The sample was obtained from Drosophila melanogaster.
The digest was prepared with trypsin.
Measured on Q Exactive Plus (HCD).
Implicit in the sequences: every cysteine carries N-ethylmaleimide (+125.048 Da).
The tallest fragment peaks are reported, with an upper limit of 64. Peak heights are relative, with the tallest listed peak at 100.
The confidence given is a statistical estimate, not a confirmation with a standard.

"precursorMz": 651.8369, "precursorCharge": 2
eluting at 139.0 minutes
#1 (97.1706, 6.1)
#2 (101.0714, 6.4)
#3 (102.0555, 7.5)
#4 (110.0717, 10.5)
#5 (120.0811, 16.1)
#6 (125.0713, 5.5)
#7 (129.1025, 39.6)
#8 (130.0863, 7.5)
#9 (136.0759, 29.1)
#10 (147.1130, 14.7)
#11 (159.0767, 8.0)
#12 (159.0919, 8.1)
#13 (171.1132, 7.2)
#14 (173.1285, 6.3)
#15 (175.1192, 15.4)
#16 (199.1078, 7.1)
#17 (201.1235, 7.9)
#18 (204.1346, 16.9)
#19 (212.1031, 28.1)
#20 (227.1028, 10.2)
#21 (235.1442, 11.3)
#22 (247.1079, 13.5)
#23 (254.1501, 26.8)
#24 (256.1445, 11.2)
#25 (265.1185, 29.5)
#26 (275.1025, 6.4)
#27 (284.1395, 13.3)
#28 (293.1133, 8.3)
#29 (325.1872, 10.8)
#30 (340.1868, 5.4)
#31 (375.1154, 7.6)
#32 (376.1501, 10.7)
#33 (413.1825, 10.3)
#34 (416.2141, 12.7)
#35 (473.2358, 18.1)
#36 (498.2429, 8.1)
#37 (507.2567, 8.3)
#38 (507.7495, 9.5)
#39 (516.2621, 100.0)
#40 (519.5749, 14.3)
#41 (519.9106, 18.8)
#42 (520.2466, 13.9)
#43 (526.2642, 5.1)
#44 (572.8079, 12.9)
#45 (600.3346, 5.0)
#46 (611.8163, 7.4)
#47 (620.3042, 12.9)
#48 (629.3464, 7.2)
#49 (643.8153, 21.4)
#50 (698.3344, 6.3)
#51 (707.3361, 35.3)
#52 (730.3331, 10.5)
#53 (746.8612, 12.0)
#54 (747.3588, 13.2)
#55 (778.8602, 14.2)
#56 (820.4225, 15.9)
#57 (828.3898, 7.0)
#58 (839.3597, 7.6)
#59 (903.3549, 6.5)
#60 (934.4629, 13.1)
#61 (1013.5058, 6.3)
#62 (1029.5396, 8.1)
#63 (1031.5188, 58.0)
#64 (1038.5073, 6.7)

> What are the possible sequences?
ASLPNISFGPN[+0.9840]GK (confident, 98%)

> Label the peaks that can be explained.
147.1130 -> y1; 204.1346 -> y2; 416.2141 -> y4; 473.2358 -> y5; 620.3042 -> y6; 707.3361 -> y7; 820.4225 -> y8; 934.4629 -> y9; 1031.5188 -> y10; 516.2621 -> y10(2+); 572.8079 -> y11(2+); 159.0767 -> b2; 129.1025 -> y1-H2O; 130.0863 -> y1-NH3; 1013.5058 -> y10-H2O; 507.2567 -> y10-H2O(2+); 507.7495 -> y10-NH3(2+); 254.1501 -> b3-H2O; 173.1285 -> int SL-CO; 201.1235 -> int SL; 212.1031 -> int PN; 325.1872 -> int LPN; 120.0811 -> imm F

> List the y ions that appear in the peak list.
y1, y2, y4, y5, y6, y7, y8, y9, y10 and y11.

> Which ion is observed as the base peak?
Identity of m/z 516.2621: y10(2+) - the last 10 residues (PNISFGPNGK), charge 2+.